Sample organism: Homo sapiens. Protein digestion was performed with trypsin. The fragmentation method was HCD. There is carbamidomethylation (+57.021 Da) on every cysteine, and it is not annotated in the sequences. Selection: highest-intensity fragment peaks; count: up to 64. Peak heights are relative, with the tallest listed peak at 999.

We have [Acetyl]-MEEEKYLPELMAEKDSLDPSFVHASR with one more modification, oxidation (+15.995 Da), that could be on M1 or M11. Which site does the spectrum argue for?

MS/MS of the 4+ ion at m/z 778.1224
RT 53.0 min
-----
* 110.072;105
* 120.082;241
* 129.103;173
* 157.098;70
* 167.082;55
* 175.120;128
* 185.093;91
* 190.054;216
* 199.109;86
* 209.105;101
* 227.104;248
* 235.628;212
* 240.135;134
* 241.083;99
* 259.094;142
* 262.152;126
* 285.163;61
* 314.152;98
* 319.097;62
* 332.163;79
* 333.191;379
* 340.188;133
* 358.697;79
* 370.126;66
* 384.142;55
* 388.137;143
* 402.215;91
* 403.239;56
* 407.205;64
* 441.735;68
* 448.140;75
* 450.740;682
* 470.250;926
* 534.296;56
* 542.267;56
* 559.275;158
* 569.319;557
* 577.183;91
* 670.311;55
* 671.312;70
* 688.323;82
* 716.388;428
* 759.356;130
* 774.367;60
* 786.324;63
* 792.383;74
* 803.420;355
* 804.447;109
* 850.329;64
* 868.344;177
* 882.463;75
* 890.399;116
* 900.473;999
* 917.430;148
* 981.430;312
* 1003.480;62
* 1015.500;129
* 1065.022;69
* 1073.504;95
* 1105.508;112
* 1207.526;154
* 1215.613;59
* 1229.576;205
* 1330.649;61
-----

The signal assigned to b1 at 190.054, b6 at 868.344 and b7 at 981.430 is compatible with M1 and not with M11. [Acetyl]-M[Oxidation]EEEKYLPELMAEKDSLDPSFVHASR, with M1 as the site.

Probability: 99%
Fragment assignments: 900.473 = y8, 470.250 = y4, 450.740 = y8^2, 569.319 = y5, 716.388 = y6, 333.191 = y3, 803.420 = y7, 981.430 = b7, 227.104 = int. PE, 120.082 = imm. F, 190.054 = b1, 235.628 = y4^2, 868.344 = b6, 1207.526 = b9, 917.430 = b7-CH4SO, 388.137 = int. EEE, 259.094 = int. EE, 340.188 = int. LPE, 1015.500 = y9, 175.120 = y1, 262.152 = y2, 1105.508 = b18^2, 110.072 = imm. H, 209.105 = int. HA, 241.083 = int. EE-H2O, 314.152 = int. PSF-H2O, 577.183 = b4, 185.093 = int. PS, 402.215 = y7^2, 199.109 = int. PE-CO, 358.697 = y6^2, 332.163 = int. PSF, 448.140 = b3, 882.463 = y8-H2O, 157.098 = int. PS-CO, 671.312 = int. PELMAE, 1065.022 = y19^2, 441.735 = y8-H2O^2, 370.126 = int. EEE-H2O, 850.329 = b6-H2O, 319.097 = b2, 1330.649 = y12, 285.163 = y5^2, 1215.613 = y11, 542.267 = int. PELMA, 534.296 = int. EKYL, 384.142 = b3-CH4SO, 167.082 = int. PS-H2O